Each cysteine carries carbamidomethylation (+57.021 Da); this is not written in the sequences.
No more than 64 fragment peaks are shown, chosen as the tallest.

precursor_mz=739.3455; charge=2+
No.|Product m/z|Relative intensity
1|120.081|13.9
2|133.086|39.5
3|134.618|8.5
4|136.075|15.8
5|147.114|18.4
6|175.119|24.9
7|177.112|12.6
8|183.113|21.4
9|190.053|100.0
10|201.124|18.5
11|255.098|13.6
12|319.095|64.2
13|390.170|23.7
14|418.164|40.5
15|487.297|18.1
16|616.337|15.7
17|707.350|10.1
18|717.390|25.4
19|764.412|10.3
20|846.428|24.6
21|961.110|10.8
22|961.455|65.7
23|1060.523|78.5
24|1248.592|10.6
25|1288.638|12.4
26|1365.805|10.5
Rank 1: (ac)-M(ox)EVVDETEALQR, secure
Modifications: acetylation on the N-terminus and oxidation on M1
Theoretical neutral mass: 1476.6766 Da
Error: -0.1 ppm
Bond coverage: 9 of 11
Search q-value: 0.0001
Protein match: Myelin regulatory factor (MYRF, Q9Y2G1)
Position in protein: 1-12
Order not shown by the fragments: A9-Q11
Fragment assignments:
y(1) 175.119
y(4) 487.297
y(5) 616.337
y(6) 717.390
y(7) 846.428
y(8) 961.455
y(9) 1060.523
y(11) 1288.638
b(1) 190.053
b(2) 319.095
b(3) 418.164
b(2)-64 255.098
a(3) 390.170

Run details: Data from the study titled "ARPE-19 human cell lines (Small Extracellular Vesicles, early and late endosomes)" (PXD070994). Species sampled: Homo sapiens. Digestion enzyme: trypsin. Instrument: Q Exactive HF.